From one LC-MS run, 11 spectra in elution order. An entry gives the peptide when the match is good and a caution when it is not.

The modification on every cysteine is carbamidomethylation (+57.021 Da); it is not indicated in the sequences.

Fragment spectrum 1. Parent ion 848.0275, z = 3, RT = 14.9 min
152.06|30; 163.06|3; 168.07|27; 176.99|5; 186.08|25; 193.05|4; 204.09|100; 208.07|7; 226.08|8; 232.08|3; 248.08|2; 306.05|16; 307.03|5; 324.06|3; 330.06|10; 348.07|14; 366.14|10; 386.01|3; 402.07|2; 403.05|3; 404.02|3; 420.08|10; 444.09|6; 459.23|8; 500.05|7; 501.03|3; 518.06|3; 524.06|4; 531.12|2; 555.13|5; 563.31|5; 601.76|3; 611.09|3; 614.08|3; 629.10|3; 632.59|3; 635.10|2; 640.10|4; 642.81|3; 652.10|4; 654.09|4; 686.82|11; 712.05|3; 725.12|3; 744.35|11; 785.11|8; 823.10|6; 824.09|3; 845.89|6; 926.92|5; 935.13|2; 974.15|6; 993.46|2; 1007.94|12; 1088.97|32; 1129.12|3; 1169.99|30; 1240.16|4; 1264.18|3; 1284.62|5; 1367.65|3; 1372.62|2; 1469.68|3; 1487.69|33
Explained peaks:
- 563.31: y5
- 993.46: y9
- 168.07: ox HexNAc-2H2O
- 186.08: ox HexNAc-H2O
- 204.09: ox HexNAc
- 366.14: ox HexHexNAc
- 642.81: Y0++
- 744.35: Y1++
- 845.89: Y2++
- 926.92: Y3++
- 1007.94: Y4++
- 1088.97: Y5++
- 1284.62: Y0
- 1487.69: Y1
Match: YKN(+1257.45)NSDISSTR
Reliability: 0.90
Runners-up: none
Chemical formula: C100H164N20O56; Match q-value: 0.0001; Measured neutral mass: 2541.061 Da; Order taken from the database: Y1-K2, N3-D6, I7-R11

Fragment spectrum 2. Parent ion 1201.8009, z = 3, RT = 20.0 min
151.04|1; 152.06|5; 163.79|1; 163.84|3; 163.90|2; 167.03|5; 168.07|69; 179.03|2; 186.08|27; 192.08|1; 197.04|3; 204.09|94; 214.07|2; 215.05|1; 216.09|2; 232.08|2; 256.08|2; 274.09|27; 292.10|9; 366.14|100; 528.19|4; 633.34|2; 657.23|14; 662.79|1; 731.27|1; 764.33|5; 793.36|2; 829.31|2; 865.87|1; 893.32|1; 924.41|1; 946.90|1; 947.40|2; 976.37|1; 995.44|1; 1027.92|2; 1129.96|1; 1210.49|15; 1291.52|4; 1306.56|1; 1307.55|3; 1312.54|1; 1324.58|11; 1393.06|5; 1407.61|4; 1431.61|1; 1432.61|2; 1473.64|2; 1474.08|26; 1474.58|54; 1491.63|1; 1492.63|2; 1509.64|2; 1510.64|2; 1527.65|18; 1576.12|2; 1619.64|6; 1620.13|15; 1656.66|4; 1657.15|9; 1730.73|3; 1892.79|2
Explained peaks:
- 633.34: y5
- 793.36: y6
- 924.41: y7
- 995.44: y8
- 829.31: b8
- 976.37: b9
- 168.07: ox HexNAc-2H2O
- 186.08: ox HexNAc-H2O
- 204.09: ox HexNAc
- 274.09: ox NeuAc-H2O
- 292.10: ox NeuAc
- 366.14: ox HexHexNAc
- 528.19: ox Hex2HexNAc
- 657.23: ox HexHexNAcNeuAc
- 662.79: Y0++
- 764.33: Y1++
- 865.87: Y2++
- 946.90: Y3++
- 1027.92: Y4++
- 1324.58: Y0
- 1527.65: Y1
- 1730.73: Y2
- 1892.79: Y3
- 947.40: Y3++ M+1
Match: N(+2278.81)GSAAMCHFTTK
Reliability: 0.90
Runners-up: none
Chemical formula: C141H227N23O81S2; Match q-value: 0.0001; Measured neutral mass: 3602.381 Da; Order taken from the database: N1-A4, T10-K12

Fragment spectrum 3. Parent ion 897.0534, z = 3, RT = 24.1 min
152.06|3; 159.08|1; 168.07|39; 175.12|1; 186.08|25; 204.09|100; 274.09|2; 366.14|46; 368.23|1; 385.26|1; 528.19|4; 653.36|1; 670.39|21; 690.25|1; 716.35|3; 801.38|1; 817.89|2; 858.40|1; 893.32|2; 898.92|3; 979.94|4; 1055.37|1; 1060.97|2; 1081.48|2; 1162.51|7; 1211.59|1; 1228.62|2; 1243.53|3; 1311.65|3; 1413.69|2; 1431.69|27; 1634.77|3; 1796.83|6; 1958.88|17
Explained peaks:
- 175.12: y1
- 385.26: y3
- 670.39: y6
- 368.23: y3-NH3
- 653.36: y6-NH3
- 168.07: ox HexNAc-2H2O
- 186.08: ox HexNAc-H2O
- 204.09: ox HexNAc
- 366.14: ox HexHexNAc
- 528.19: ox Hex2HexNAc
- 716.35: Y1++
- 817.89: Y2++
- 898.92: Y3++
- 979.94: Y4++
- 1060.97: Y5++
- 1228.62: Y0
- 1431.69: Y1
- 1634.77: Y2
- 1796.83: Y3
- 1958.88: Y4
Match: EN(+1460.53)ISDPTSPLR
Reliability: 0.90
Runners-up: none
Chemical formula: C107H177N19O60; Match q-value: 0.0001; Measured neutral mass: 2688.138 Da; Order taken from the database: E1-D5, P6-S8, P9-L10

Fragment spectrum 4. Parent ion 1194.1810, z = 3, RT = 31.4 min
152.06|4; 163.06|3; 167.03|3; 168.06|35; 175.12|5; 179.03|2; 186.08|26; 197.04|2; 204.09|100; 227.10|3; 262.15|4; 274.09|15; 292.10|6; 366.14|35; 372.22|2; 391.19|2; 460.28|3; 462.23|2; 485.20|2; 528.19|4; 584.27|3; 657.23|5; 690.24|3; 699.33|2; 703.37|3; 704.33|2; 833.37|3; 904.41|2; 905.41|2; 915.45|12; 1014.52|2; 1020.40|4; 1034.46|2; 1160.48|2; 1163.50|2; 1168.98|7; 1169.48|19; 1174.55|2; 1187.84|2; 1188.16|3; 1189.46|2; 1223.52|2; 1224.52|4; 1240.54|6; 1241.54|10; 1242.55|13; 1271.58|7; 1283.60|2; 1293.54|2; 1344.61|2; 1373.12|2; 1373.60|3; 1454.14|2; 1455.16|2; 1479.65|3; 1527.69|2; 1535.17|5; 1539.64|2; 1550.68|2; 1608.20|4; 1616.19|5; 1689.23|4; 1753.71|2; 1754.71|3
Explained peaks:
- 175.12: y1
- 460.28: y4
- 703.37: y6
- 915.45: y8
- 1014.52: y9
- 1174.55: y10
- 1479.65: y13
- 1550.68: y14
- 1034.46: y18++
- 168.06: ox HexNAc-2H2O
- 186.08: ox HexNAc-H2O
- 204.09: ox HexNAc
- 366.14: ox HexHexNAc
- 528.19: ox Hex2HexNAc
- 1271.58: Y1++
- 1344.61: Y1+Fuc++
- 1373.12: Y2++
- 1454.14: Y3++
- 1535.17: Y4++
- 1616.19: Y5++
Match: GLTFQQNASSMCVPDQDTAIR plus an N-glycan near 1241 Da; its composition is open
Reliability: 0.90
Runners-up: none
Measured neutral mass: 3579.521 Da

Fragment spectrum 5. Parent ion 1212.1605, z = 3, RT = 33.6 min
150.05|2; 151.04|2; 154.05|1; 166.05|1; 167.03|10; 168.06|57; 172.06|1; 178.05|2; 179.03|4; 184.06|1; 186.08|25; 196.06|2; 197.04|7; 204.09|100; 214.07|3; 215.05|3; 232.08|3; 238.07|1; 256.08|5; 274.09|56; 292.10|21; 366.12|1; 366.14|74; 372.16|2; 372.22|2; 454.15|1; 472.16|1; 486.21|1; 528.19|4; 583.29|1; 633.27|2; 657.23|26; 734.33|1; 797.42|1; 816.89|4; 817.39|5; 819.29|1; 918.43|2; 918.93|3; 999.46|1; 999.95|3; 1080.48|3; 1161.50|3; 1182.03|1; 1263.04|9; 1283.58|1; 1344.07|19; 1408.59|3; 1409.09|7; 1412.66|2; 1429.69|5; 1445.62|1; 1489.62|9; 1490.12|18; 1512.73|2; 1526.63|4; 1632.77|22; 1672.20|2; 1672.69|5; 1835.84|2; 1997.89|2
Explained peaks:
- 583.29: y4
- 797.42: y6
- 372.16: b3
- 486.21: b4
- 633.27: b5
- 734.33: b6
- 1283.58: b10
- 168.06: ox HexNAc-2H2O
- 186.08: ox HexNAc-H2O
- 204.09: ox HexNAc
- 274.09: ox NeuAc-H2O
- 292.10: ox NeuAc
- 366.14: ox HexHexNAc
- 528.19: ox Hex2HexNAc
- 657.23: ox HexHexNAcNeuAc
- 816.89: Y1++
- 918.43: Y2++
- 999.46: Y3++
- 1080.48: Y4++
- 1161.50: Y5++
- 1429.69: Y0
- 1632.77: Y1
- 1835.84: Y2
- 1997.89: Y3
- 817.39: Y1++ M+1
- 918.93: Y2++ M+1
- 999.95: Y3++ M+1
Match: SFHN(+2204.77)FTLCYIK
Reliability: 0.90
Runners-up: none
Chemical formula: C151H232N22O78S; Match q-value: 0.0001; Measured neutral mass: 3633.460 Da; Order taken from the database: S1-H3, C8-I10

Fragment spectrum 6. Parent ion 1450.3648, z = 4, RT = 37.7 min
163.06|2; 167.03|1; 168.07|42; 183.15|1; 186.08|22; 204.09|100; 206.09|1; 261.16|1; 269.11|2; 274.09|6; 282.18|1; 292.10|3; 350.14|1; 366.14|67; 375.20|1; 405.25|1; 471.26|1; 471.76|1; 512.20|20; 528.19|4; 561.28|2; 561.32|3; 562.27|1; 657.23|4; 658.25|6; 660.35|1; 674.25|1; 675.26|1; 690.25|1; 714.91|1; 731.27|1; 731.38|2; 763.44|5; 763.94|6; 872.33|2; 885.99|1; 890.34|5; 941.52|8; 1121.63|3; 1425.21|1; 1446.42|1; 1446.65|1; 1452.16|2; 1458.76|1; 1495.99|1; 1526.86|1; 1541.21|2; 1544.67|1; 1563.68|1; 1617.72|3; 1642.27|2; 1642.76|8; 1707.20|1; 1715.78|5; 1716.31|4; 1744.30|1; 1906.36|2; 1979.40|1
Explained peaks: none
Match: no reliable match
Measured neutral mass: 5797.430 Da

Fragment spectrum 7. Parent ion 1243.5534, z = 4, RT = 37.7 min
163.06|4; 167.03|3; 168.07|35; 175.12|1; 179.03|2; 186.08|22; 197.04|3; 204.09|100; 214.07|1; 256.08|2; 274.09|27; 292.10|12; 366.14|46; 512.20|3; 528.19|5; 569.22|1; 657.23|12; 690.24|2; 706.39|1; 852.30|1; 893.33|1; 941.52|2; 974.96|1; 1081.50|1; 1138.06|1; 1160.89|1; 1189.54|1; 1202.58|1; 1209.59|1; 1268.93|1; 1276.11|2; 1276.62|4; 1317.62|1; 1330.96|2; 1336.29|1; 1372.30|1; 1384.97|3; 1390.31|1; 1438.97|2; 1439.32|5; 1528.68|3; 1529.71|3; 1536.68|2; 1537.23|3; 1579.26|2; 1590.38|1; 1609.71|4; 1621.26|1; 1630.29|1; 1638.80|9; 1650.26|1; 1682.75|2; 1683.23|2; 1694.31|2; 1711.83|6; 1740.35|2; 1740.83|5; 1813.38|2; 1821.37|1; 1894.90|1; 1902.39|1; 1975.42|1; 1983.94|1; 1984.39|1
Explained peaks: none
Match: unassigned
Measured neutral mass: 4970.184 Da

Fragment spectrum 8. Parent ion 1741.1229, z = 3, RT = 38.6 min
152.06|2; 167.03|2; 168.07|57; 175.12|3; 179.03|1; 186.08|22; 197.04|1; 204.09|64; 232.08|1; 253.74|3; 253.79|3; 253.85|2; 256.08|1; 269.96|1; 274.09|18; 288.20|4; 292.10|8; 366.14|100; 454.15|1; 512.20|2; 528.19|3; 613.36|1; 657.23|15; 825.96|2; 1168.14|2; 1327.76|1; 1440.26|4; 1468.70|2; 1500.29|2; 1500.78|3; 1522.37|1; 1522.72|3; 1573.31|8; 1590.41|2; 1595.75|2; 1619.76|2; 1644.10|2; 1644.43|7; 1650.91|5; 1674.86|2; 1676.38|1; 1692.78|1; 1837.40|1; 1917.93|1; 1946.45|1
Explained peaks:
- 175.12: y1
- 288.20: y2
- 613.36: y5
- 1327.76: y12
- 1650.91: y15
- 825.96: y15++
- 168.07: ox HexNAc-2H2O
- 186.08: ox HexNAc-H2O
- 204.09: ox HexNAc
- 274.09: ox NeuAc-H2O
- 292.10: ox NeuAc
- 366.14: ox HexHexNAc
- 512.20: ox HexHexNAcFuc
- 528.19: ox Hex2HexNAc
- 657.23: ox HexHexNAcNeuAc
- 1500.29: Y1++
- 1573.31: Y1+Fuc++
- 1674.86: Y2+Fuc++
Match: RSN(+2424.87)YTPITNVPPEVTVLTNSPVELR
Reliability: 0.90
Runners-up: none
Chemical formula: C216H354N40O107; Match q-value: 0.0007; Measured neutral mass: 5220.347 Da; Order taken from the database: R1-V10, P11-E13, V14-S20, P21-E23

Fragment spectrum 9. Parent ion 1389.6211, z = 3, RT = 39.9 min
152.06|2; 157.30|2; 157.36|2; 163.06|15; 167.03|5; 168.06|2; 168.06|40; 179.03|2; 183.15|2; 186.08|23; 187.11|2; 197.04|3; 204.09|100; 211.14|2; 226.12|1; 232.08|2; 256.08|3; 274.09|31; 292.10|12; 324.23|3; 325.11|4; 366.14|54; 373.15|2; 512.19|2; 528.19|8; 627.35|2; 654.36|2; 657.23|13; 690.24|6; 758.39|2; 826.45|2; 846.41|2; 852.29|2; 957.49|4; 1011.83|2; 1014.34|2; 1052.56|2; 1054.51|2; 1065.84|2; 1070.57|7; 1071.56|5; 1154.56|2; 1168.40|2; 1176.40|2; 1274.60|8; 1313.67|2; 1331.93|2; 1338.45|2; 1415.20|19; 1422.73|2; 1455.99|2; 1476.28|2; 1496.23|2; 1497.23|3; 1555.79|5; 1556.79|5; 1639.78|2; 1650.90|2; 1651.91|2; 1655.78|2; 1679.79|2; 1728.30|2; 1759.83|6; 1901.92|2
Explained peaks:
- 846.41: y8
- 627.35: b6
- 758.39: b7
- 957.49: b9
- 1070.57: b10
- 1555.79: b15
- 1052.56: b10-H2O
- 168.06: ox HexNAc-2H2O
- 186.08: ox HexNAc-H2O
- 204.09: ox HexNAc
- 366.14: ox HexHexNAc
- 528.19: ox Hex2HexNAc
- 1415.20: Y1++
- 1759.83: Y5++
- 183.15: internal PL-CO
- 211.14: internal PL
- 226.12: internal PQ
- 324.23: internal PLL
- 373.15: internal PM(+15.99)GA
- 654.36: internal PLLMQA
- 1556.79: b15 M+1
Match: MATPLLMQALPM(+15.99)GALPQGPMQNATK with an N-glycan of about 1541 Da, composition not settled
Reliability: 0.90
Runners-up: none
Measured neutral mass: 4165.841 Da

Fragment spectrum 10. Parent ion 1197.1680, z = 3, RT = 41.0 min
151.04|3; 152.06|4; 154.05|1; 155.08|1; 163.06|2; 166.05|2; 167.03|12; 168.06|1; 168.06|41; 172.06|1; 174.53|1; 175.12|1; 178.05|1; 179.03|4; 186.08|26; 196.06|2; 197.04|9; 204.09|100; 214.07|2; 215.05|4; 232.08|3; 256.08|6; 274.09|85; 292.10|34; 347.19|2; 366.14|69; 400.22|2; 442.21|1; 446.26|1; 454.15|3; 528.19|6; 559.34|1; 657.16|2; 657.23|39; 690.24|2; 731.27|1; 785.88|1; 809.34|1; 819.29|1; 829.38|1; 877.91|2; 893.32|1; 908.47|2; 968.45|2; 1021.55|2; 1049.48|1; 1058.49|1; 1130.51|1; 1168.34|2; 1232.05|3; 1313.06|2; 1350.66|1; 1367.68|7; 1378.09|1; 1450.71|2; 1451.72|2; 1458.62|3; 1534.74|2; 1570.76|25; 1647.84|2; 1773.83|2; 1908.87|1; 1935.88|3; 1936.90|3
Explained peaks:
- 347.19: y3
- 446.26: y4
- 559.34: y5
- 908.47: y8
- 1021.55: y9
- 809.34: b7
- 442.21: b4-H2O
- 168.06: ox HexNAc-2H2O
- 186.08: ox HexNAc-H2O
- 204.09: ox HexNAc
- 274.09: ox NeuAc-H2O
- 292.10: ox NeuAc
- 366.14: ox HexHexNAc
- 528.19: ox Hex2HexNAc
- 657.23: ox HexHexNAcNeuAc
- 785.88: Y1++
- 968.45: Y3++
- 1049.48: Y4++
- 1130.51: Y5++
- 1367.68: Y0
- 1570.76: Y1
- 1773.83: Y2
- 1935.88: Y3
Match: NMTLFSDLVAEK carrying about 2222 Da of N-glycan of unsettled composition
Reliability: 0.90
Runners-up: none
Measured neutral mass: 3588.482 Da

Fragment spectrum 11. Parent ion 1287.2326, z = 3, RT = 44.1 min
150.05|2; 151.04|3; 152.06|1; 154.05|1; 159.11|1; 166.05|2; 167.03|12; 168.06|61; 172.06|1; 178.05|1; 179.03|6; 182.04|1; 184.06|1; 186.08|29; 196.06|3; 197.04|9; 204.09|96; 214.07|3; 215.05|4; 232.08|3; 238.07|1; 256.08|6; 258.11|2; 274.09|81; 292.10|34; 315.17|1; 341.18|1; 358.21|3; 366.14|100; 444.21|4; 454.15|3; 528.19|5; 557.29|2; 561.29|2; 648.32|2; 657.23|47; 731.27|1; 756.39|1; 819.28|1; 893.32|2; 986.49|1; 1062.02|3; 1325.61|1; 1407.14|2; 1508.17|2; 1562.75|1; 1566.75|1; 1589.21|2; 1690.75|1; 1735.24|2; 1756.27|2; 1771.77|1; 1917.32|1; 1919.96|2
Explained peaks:
- 358.21: y3
- 315.17: b3
- 444.21: b4
- 557.29: b5
- 756.39: b7
- 1562.75: b13
- 341.18: y3-NH3
- 986.49: b9-H2O
- 159.11: a2
- 168.06: ox HexNAc-2H2O
- 186.08: ox HexNAc-H2O
- 204.09: ox HexNAc
- 366.14: ox HexHexNAc
- 528.19: ox Hex2HexNAc
- 1062.02: Y1++
- 1325.61: Y4++
- 1919.96: Y0
- 258.11: internal QE
Match: SVQEIQATFFYFTPNK plus an N-glycan near 1940 Da; its composition is open
Reliability: 0.90
Runners-up: none
Measured neutral mass: 3858.676 Da

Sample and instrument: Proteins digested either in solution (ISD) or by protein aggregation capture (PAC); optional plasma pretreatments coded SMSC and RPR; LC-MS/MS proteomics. Digestion of the proteins employed trypsin. Fragmented by HCD.